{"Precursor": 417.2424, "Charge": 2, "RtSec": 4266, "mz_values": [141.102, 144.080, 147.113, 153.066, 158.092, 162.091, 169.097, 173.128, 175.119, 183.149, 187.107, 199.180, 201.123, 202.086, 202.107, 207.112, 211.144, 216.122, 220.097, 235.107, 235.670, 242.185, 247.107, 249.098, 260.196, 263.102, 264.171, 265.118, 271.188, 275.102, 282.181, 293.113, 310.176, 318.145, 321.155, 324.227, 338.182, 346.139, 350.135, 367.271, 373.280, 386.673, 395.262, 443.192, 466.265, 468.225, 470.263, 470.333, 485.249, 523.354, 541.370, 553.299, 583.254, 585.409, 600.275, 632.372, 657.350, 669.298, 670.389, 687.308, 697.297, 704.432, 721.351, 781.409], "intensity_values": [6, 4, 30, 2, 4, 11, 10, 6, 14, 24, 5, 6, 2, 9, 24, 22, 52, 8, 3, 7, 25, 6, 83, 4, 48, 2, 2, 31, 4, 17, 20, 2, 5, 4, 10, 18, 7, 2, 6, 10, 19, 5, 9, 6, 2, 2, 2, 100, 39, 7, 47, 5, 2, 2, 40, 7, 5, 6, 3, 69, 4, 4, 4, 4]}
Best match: EYAPLIK (confidence 99%)
Calculated mass: 832.4695 Da; Precursor error: +0.9 ppm; Share of listed intensity explained: 41%; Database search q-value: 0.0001; Observed mass: 832.470 Da; Order taken from the database: none
Peak assignments:
y1 147.113
y2 260.196
y3 373.280
y4 470.333
y4++ 235.670
y5 541.370
y5++ 271.188
y6 704.432
b2 293.113
y2-H2O 242.185
b2-H2O 275.102
b3-H2O 346.139
b4-H2O 443.192
a2 265.118
internal APL 282.181
internal PLI 324.227
internal APLI 395.262

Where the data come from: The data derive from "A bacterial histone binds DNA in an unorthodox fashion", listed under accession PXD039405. Experimental condition: organism: Bdellovibrio bacteriovorus; material: cells; extract: whole cell extract; method: Q Exactive, HCD, 120 min gradient. Cleavage enzyme: trypsin. Fragmentation | HCD.